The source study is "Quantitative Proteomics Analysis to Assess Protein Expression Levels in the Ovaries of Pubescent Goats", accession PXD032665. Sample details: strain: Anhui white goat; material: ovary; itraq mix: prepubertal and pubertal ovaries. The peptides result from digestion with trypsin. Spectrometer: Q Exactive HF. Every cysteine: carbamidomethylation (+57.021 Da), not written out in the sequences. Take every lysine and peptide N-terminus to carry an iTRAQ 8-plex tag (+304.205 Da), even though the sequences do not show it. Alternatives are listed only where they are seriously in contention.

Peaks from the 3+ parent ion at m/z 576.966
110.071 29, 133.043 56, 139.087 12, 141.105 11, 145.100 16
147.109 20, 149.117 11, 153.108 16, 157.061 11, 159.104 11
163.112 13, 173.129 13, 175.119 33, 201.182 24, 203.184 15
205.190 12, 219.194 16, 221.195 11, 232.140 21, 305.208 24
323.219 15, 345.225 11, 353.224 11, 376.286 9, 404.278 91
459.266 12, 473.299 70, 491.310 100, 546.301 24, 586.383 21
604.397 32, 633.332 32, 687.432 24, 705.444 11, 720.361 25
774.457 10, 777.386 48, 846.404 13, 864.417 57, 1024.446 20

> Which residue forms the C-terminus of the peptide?
The residue is arginine (R).

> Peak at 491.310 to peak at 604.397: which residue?
The separation is 113.087, consistent with leucine or isoleucine (L/I) at residue mass 113.084.

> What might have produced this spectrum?
VSITCSGSSSNIGR
Confidence: very strong, 99%
Could also be: -

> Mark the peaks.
{"133.043": "immonium C(cam)", "175.119": "y1", "232.140": "y2", "345.225": "y3", "376.286": "a1", "404.278": "b1", "459.266": "y4", "473.299": "b2-H2O", "491.310": "b2", "546.301": "y5", "586.383": "b3-H2O", "604.397": "b3", "633.332": "y6", "687.432": "b4-H2O", "705.444": "b4", "720.361": "y7", "777.386": "y8", "846.404": "y9-H2O", "864.417": "y9", "1024.446": "y10"}

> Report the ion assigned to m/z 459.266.
Ion: y4. m/z: 459.266. Corresponds to the last 4 residues (NIGR), charge 1+.